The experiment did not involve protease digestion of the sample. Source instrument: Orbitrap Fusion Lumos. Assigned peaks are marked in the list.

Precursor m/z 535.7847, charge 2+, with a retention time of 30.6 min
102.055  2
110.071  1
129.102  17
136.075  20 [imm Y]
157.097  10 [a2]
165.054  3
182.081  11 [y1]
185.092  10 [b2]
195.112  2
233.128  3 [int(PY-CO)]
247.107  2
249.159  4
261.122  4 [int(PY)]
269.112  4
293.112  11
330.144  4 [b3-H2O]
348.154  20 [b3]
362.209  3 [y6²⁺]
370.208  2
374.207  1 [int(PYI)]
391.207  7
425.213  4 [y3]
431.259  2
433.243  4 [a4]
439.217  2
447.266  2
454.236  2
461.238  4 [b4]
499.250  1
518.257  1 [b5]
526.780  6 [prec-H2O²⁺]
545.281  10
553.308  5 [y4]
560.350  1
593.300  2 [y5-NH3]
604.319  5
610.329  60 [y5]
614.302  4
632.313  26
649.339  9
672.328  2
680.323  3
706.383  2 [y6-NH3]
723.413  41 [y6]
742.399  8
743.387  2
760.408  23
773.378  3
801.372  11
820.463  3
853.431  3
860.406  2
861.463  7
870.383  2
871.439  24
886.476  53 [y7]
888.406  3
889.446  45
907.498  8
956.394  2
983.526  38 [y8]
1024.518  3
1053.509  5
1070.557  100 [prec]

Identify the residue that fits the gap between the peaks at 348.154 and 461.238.
The two peaks differ by 113.084; this matches leucine or isoleucine (L/I), residue mass 113.084.

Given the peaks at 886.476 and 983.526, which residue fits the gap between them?
The distance between the peaks is 97.050, which fits the residue mass of proline (P), 97.053.

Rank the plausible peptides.
SPYIGKSRY (confidence 99%)